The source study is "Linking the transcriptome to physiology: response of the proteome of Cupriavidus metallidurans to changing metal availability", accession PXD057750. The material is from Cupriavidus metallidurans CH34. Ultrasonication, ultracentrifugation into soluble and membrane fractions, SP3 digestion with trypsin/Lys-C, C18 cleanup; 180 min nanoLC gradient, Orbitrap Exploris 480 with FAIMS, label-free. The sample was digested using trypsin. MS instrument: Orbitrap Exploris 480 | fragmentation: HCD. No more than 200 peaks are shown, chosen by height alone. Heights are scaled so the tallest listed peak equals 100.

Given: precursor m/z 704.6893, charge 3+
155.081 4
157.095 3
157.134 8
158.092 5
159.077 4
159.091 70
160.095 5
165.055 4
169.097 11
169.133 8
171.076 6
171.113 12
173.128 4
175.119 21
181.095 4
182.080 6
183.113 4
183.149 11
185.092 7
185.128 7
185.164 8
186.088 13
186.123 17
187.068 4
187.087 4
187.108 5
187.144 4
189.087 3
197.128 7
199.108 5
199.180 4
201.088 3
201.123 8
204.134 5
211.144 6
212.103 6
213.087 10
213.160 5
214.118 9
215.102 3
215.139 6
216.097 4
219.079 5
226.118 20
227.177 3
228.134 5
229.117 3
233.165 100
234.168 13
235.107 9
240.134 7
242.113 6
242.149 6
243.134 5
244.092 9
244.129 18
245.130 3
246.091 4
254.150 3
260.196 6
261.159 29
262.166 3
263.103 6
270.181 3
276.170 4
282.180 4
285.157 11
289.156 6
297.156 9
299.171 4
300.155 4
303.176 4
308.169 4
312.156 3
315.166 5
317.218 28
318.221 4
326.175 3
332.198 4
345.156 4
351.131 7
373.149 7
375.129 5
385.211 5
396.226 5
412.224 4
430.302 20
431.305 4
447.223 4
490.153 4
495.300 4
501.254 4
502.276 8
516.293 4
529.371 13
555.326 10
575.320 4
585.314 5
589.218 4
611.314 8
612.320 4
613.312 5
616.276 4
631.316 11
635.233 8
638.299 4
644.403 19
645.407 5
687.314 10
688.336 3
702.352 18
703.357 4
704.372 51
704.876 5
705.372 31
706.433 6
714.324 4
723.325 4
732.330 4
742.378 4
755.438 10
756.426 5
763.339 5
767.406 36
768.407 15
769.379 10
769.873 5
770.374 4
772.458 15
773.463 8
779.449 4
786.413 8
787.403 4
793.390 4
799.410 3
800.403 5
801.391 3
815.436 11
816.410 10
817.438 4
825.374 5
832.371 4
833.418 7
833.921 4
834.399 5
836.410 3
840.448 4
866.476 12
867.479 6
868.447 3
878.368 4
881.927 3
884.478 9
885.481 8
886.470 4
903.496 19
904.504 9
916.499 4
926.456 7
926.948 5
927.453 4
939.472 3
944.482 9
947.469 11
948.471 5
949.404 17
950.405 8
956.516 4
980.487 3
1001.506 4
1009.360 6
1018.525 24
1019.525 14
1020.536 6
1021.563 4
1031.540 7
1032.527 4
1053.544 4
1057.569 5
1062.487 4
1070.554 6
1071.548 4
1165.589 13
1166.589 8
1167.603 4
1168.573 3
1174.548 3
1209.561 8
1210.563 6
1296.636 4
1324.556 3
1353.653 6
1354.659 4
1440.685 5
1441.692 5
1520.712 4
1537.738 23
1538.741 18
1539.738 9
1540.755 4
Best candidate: FLADKPSGMFDMQDVLGLK
Assignment confidence: very strong, 99%
Error: +1.4 ppm
Intensity explained: 35%
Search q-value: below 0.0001
Measured neutral mass: 2111.046 Da
Peak labels: 233.17: a2, 261.16: b2, 317.22: y3, 1018.53: y9, 1537.74: y14, 430.30: y4, 644.40: y6, 903.50: y8, 1538.74: y14 M+1, 772.46: y7, 1019.53: y9 M+1, 234.17: a2 M+1, 529.37: y5, 1165.59: y10, 947.47: b9, 769.38: y14 2+, 904.50: y8 M+1, 1539.74: y14 M+2, 1166.59: y10 M+1, 1209.56: b11, 773.46: y7 M+1, 926.46: y17 2+, 833.42: y15 2+, 260.20: y2, 1353.65: y12, 242.11: int PSG, 1020.54: y9 M+2, 1210.56: b11 M+1, 948.47: b9 M+1, 645.41: y6 M+1, 1441.69: y13 M+1, 1440.69: y13, 769.87: y14 2+ M+1, 315.17: int ADK, 385.21: int DVLG, 501.25: y9-NH3 2+, 1354.66: y12 M+1, 300.16: int LAD, 833.92: y15 2+ M+1, 447.22: b4, 1540.76: y14 M+3, 1001.51: y9-NH3, 575.32: b5, 1520.71: y14-NH3, 332.20: b3, 770.37: y14 2+ M+2, 886.47: y8-NH3, 431.31: y4 M+1, 1296.64: y11, 318.22: y3 M+1, 742.38: b7-NH3, 881.93: y16-H2O 2+, 270.18: int VLG, 262.17: b2 M+1